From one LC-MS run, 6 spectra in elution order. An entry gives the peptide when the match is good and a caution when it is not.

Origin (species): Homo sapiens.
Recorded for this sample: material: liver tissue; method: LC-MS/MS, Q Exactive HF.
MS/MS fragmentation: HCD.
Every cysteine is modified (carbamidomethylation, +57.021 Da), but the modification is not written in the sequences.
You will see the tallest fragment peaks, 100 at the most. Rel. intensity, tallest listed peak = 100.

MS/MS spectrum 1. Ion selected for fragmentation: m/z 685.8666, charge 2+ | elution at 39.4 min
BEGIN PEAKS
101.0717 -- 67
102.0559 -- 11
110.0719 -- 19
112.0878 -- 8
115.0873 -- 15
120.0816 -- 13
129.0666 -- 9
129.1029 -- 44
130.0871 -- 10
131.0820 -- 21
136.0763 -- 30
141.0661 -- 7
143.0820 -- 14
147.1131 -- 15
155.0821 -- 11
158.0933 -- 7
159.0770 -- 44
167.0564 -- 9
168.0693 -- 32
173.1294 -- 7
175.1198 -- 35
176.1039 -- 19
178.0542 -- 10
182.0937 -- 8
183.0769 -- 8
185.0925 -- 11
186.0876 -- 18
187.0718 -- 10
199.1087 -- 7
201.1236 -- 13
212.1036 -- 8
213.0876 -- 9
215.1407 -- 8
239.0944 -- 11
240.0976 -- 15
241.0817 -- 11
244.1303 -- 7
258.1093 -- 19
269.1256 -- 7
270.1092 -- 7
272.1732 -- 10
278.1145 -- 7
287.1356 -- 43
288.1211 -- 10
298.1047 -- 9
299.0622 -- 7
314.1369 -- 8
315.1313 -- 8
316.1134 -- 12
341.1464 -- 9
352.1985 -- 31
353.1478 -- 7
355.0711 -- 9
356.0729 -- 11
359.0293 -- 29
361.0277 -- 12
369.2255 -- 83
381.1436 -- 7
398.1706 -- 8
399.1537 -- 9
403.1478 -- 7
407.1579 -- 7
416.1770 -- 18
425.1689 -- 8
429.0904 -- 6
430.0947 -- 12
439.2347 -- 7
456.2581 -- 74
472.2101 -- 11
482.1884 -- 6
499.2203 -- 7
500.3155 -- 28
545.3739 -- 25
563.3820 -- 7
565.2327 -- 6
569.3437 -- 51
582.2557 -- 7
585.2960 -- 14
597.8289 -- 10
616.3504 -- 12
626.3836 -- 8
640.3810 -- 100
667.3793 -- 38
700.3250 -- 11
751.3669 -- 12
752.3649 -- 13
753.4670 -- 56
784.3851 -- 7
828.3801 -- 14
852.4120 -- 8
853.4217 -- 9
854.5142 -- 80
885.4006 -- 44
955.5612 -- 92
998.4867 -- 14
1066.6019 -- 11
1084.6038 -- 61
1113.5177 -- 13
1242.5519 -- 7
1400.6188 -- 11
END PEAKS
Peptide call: TGQETTLALSPPR - very high
Elemental formula: C58H99N17O21; Protein: Collagen alpha-1(XIV) chain (COL14A1, Q05707); Organism: Homo sapiens; Measured neutral mass: 1369.719 Da
Ion assignments: 640.3810 [y6], 955.5612 [y9], 369.2255 [y3], 854.5142 [y8], 456.2581 [y4], 101.0717 [imm Q], 1084.6038 [y10], 753.4670 [y7], 569.3437 [y5], 159.0770 [b2], 287.1356 [b3], 175.1198 [y1], 352.1985 [y3-NH3], 131.0820 [a2], 258.1093 [internal-QE], 186.0876 [internal-GQ], 416.1770 [b4], 240.0976 [internal-QE-H2O], 201.1236 [internal-LS], 102.0559 [imm E], 185.0925 [internal-SP], 1066.6019 [y10-H2O], 272.1732 [y2], 597.8289 [y11-H2O++], 399.1537 [b4-NH3], 315.1313 [internal-GQE], 112.0878 [imm R-NH3], 215.1407 [internal-TL], 398.1706 [b4-H2O], 173.1294 [internal-LS-CO], 499.2203 [b5-H2O], 784.3851 [b8-H2O], 270.1092 [b3-NH3], 439.2347 [y4-NH3], 269.1256 [b3-H2O], 141.0661 [b2-H2O], 158.0933 [y1-NH3]

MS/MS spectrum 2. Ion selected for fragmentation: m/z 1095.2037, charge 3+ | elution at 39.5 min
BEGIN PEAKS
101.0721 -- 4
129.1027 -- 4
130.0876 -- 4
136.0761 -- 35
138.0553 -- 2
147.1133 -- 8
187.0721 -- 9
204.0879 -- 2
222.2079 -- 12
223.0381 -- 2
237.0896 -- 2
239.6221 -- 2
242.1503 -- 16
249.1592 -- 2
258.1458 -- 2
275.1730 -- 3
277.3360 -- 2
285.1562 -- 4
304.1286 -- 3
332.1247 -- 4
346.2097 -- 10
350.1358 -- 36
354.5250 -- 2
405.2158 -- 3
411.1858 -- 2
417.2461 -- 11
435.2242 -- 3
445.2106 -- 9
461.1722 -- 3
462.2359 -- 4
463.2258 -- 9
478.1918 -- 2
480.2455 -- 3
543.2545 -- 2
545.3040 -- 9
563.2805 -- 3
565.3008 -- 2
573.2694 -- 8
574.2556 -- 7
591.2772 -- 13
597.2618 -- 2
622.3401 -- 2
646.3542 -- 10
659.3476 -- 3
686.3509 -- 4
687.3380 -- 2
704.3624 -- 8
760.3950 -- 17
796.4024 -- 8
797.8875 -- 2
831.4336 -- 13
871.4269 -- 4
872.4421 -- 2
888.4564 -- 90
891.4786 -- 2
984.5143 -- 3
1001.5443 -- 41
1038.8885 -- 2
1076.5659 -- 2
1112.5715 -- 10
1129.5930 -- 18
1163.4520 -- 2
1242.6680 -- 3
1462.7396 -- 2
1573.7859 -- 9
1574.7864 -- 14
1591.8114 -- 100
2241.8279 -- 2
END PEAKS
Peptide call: [Acetyl]-NGEGLPHWPEYNQKEGYLQIGANTQAAQK - low; or NGEGLPHWPEYNQK[Acetyl]EGYLQIGANTQAAQK - very low
The doubt is over which residue is modified.
Protein: Liver carboxylesterase 1 (CES1, P23141); Organism: Homo sapiens; Measured neutral mass: 3282.589 Da
Ion assignments for the first candidate: 1591.8114 [y15], 888.4564 [y9], 1001.5443 [y10], 350.1358 [internal-EGY], 136.0761 [imm Y], 1129.5930 [y11], 760.3950 [y7], 242.1503 [internal-LQ], 1574.7864 [y15-NH3], 831.4336 [y8], 417.2461 [y4], 646.3542 [y6], 346.2097 [y3], 1112.5715 [y11-NH3], 187.0721 [internal-GE], 545.3040 [y5], 1573.7859 [y15-H2O], 147.1133 [y1], 796.4024 [y15++], 332.1247 [internal-EGY-H2O], 129.1027 [y1-H2O], 462.2359 [internal-GYLQ], 871.4269 [y9-NH3], 101.0721 [imm Q], 130.0876 [y1-NH3], 1242.6680 [y12], 405.2158 [internal-YLQ], 984.5143 [y10-NH3], 275.1730 [y2], 258.1458 [y2-NH3], 565.3008 [y11++]

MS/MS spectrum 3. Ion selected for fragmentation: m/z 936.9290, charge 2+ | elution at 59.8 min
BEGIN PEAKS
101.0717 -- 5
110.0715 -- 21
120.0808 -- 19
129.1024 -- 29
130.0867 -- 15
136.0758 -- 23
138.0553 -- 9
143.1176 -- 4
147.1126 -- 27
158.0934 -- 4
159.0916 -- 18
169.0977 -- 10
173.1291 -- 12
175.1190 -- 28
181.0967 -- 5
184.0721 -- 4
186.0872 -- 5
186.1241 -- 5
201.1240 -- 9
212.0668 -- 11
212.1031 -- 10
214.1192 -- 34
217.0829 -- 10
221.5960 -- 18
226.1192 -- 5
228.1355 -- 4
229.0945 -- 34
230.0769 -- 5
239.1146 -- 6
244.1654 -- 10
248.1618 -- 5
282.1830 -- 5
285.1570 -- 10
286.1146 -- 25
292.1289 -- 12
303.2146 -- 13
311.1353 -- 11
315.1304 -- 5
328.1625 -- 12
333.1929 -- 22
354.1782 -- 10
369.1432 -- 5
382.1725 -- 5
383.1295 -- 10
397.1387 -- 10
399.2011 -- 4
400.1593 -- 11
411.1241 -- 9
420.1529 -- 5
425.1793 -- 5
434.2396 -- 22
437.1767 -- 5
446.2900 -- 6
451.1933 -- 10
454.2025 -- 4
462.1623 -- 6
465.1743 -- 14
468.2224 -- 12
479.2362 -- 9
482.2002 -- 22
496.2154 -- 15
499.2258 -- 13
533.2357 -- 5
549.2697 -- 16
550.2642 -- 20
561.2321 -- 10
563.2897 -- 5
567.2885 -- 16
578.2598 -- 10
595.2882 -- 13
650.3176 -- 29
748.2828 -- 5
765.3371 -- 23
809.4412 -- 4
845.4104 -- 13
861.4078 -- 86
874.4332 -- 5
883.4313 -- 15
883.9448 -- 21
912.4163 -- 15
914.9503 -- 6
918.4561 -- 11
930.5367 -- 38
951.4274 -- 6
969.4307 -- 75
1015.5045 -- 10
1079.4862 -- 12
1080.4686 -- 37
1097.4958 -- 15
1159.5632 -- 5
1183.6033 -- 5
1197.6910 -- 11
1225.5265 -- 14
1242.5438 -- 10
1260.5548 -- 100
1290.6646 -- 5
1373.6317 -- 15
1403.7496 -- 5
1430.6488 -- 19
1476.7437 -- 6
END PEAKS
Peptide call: VNNNGIYQGFDTDTWK at M+1 - high
Elemental formula: C83H118N22O28; Protein: 2-hydroxyacyl-CoA lyase 1 (HACL1, Q9UJ83); Organism: Homo sapiens; Measured neutral mass: 1871.843 Da (M+1 peak)
Ion assignments: 1260.5548 [y10], 969.4307 [y8], 1080.4686 [y9-NH3], 229.0945 [internal-NN], 214.1192 [b2], 129.1024 [y1-H2O], 650.3176 [y5], 147.1126 [y1], 286.1146 [internal-NNG], 136.0758 [imm Y], 765.3371 [y6], 333.1929 [y2], 482.2002 [b5-NH3], 434.2396 [y3], 1430.6488 [y12], 120.0808 [imm F], 159.0916 [imm W], 549.2697 [y4], 130.0867 [y1-NH3], 1097.4958 [y9], 912.4163 [y7], 1373.6317 [y11], 499.2258 [b5], 595.2882 [b6-NH3], 1079.4862 [y9-H2O], 328.1625 [b3], 292.1289 [internal-YQ], 400.1593 [internal-NNNG], 311.1353 [b3-NH3], 285.1570 [internal-NGI], 1242.5438 [y10-H2O], 217.0829 [internal-DT], 951.4274 [y8-H2O], 101.0717 [imm Q], 425.1793 [b4-NH3], 186.0872 [internal-QG], 186.1241 [a2], 158.0934 [internal-QG-CO], 399.2011 [internal-NNGI]

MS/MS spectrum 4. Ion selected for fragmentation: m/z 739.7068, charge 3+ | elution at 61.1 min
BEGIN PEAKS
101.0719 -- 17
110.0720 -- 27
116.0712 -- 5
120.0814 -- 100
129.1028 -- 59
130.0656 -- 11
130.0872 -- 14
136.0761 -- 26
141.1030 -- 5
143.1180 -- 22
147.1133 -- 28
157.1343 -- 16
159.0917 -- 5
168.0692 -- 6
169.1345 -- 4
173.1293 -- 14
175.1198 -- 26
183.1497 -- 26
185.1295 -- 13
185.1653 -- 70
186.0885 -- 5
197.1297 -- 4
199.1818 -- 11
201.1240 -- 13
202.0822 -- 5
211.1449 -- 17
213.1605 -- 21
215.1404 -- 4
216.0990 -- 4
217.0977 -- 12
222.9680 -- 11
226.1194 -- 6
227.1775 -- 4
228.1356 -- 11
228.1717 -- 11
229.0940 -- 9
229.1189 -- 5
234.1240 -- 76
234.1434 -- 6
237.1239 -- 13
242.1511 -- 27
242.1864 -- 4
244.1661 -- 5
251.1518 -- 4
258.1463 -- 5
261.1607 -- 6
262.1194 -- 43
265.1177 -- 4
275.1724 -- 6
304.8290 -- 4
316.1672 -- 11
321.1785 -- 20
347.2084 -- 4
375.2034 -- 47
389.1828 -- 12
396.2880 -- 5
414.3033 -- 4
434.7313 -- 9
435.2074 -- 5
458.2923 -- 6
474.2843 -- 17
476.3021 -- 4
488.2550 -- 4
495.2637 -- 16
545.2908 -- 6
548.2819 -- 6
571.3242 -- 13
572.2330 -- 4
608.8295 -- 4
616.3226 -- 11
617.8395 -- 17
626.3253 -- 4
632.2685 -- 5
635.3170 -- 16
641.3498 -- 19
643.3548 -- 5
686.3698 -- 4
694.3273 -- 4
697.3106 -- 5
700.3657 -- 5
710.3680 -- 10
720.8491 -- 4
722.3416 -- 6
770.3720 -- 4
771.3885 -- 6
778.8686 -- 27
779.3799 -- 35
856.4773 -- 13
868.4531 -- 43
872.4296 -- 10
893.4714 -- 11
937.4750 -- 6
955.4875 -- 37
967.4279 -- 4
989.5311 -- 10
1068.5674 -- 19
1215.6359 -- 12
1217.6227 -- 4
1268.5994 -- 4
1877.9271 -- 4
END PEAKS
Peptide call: NFLVNN[Deamidated]GGGQFLSPAEHISSK - moderate; or NFLVN[Deamidated]NGGGQFLSPAEHISSK - very low; or NFLVNNGGGQFLSPAEHISSK at M+1 - very low; or NFLVNNGGGQ[Deamidated]FLSPAEHISSK - very low
Protein: Peroxisomal trans-2-enoyl-CoA reductase (PECR, Q9BY49); Organism: Homo sapiens; Measured neutral mass: 2216.099 Da
Ion assignments for the first candidate: 120.0814 [imm F], 234.1240 [a2], 129.1028 [y1-H2O], 375.2034 [b3], 868.4531 [y8], 262.1194 [b2], 955.4875 [y9], 147.1133 [y1], 110.0720 [imm H], 321.1785 [y3], 1068.5674 [y10], 101.0719 [imm Q], 635.3170 [internal-PAEHIS], 130.0872 [y1-NH3], 571.3242 [y5], 1215.6359 [y11], 872.4296 [y17++], 434.7313 [y8++], 937.4750 [y9-H2O], 548.2819 [internal-PAEHI], 234.1434 [y2], 700.3657 [y6], 347.2084 [a3]

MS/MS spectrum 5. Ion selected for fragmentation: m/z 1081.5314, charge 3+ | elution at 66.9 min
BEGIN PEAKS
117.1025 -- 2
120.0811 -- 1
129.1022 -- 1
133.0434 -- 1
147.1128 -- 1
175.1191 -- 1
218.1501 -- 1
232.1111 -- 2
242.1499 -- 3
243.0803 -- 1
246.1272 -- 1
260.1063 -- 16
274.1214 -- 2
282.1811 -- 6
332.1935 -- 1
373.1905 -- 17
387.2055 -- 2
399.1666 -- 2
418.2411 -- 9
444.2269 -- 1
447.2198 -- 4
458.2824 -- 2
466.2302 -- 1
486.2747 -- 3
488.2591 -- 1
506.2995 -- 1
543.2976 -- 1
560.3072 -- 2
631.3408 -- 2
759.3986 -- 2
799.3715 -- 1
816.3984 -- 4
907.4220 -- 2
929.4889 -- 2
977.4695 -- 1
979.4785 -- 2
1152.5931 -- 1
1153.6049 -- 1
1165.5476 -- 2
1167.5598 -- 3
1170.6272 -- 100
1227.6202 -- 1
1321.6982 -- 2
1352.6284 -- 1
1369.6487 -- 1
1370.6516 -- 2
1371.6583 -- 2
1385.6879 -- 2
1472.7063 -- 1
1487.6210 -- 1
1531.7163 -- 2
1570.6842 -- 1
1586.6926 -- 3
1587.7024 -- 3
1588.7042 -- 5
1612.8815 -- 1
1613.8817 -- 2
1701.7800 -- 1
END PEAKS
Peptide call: KIDDDANLERVCLLGCGFSTGYGAAINNAK - low
Measured neutral mass: 3241.572 Da
Ion assignments: 1588.7042 [y16 isotope], 1587.7024 [y16], 120.0811 [imm F], 129.1022 [y1-H2O], 218.1501 [y2], 1570.6842 [y16-NH3], 332.1935 [y3], 133.0434 [imm C(cam)], 147.1128 [y1]

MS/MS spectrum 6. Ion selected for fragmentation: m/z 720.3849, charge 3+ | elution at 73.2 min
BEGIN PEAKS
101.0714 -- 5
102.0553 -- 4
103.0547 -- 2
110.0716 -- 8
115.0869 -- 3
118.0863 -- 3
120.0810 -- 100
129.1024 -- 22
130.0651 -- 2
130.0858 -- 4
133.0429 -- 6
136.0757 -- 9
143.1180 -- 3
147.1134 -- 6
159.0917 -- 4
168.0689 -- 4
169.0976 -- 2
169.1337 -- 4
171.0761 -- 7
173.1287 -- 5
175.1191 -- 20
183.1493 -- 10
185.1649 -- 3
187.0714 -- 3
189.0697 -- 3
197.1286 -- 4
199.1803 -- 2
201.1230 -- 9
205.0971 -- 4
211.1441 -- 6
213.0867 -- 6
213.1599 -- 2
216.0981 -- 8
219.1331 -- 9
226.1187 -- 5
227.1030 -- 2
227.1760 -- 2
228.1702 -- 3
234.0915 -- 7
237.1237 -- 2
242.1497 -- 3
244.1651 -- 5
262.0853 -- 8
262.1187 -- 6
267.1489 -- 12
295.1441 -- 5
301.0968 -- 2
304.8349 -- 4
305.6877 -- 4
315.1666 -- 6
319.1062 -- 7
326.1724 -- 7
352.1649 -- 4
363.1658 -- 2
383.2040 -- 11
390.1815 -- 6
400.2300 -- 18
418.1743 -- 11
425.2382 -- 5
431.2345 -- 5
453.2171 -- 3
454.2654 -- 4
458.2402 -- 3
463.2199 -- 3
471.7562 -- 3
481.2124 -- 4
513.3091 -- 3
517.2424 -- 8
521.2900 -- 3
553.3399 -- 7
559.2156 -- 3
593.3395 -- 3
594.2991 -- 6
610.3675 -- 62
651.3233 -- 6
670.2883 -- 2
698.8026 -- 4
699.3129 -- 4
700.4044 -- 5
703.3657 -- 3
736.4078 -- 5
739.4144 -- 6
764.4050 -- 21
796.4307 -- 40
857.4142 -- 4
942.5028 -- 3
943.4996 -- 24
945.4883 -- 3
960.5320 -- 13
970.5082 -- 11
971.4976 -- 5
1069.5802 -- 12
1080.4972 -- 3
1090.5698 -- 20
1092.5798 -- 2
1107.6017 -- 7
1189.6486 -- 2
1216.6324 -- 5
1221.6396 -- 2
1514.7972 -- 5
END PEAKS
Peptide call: CTGVVKPDIVFFGEPLPQR - very high
Elemental formula: C99H155N25O27S; Protein: NAD-dependent protein deacetylase sirtuin-3, mitochondrial (SIRT3, Q9NTG7); Organism: Homo sapiens; Measured neutral mass: 2158.133 Da
Ion assignments: 120.0810 [imm F], 610.3675 [y5], 796.4307 [y7], 943.4996 [y8], 1090.5698 [y9], 175.1191 [y1], 400.2300 [y3], 1069.5802 [b10], 267.1489 [internal-FF-CO], 970.5082 [b9], 418.1743 [b4], 383.2040 [y3-NH3], 183.1493 [internal-PL-CO], 517.2424 [b5], 262.0853 [b2], 326.1724 [internal-PDI], 234.0915 [a2], 319.1062 [b3], 133.0429 [a1], 211.1441 [internal-PL], 213.0867 [internal-PD], 739.4144 [y6], 390.1815 [a4], 425.2382 [internal-PDIV], 1216.6324 [b11], 101.0714 [imm Q], 1514.7972 [y13], 226.1187 [internal-PQ], 295.1441 [internal-FF], 857.4142 [b8], 102.0553 [imm E], 305.6877 [y5++], 205.0971 [internal-FG], 352.1649 [internal-FFG], 454.2654 [internal-KPDI], 185.1649 [internal-IV-CO], 593.3395 [y5-NH3], 942.5028 [a9], 513.3091 [y4], 228.1702 [internal-VK], 187.0714 [internal-GE], 1189.6486 [y10], 227.1030 [internal-EP], 301.0968 [b3-H2O], 213.1599 [internal-IV]